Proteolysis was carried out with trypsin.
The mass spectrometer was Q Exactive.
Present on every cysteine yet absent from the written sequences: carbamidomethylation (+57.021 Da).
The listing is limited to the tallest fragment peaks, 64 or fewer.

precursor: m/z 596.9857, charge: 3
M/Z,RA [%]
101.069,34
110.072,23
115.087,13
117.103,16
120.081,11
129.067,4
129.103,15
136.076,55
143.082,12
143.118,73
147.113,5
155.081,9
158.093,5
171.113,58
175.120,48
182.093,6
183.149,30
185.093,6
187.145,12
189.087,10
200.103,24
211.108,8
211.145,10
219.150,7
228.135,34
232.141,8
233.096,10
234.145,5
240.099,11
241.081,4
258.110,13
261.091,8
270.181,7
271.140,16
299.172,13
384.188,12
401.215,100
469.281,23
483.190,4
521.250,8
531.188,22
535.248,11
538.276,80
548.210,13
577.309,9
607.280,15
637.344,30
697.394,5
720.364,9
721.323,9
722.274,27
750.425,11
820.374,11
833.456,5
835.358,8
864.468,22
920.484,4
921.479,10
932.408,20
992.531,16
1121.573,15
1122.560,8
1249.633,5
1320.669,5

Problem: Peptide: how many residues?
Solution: The peptide is 16 residues long.

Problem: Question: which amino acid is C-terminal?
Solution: Arginine (R)

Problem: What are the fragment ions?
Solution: {"401.215": "y3", "538.276": "y4", "143.118": "a2", "171.113": "b2", "175.120": "y1", "228.135": "internal VQ", "637.344": "y5", "200.103": "internal QA", "110.072": "immonium H", "469.281": "b5", "864.468": "y7", "271.140": "internal QAA", "992.531": "y8", "1121.573": "y9", "299.172": "internal VQA", "115.087": "internal AA-CO", "258.110": "internal QE", "384.188": "y3-NH3", "143.082": "internal AA", "240.099": "internal QE-H2O", "750.425": "y6", "521.250": "y4-NH3", "270.181": "b3", "1320.669": "y11", "158.093": "y1-NH3", "1249.633": "y10"}

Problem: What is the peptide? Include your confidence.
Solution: AVVQAAQEQNLVHPER
Match confidence: 0.99
Not ruled out: none in contention

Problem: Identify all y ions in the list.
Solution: y1, y3, y4, y5, y6, y7, y8, y9, y10 and y11.

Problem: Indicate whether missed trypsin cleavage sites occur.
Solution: It has none.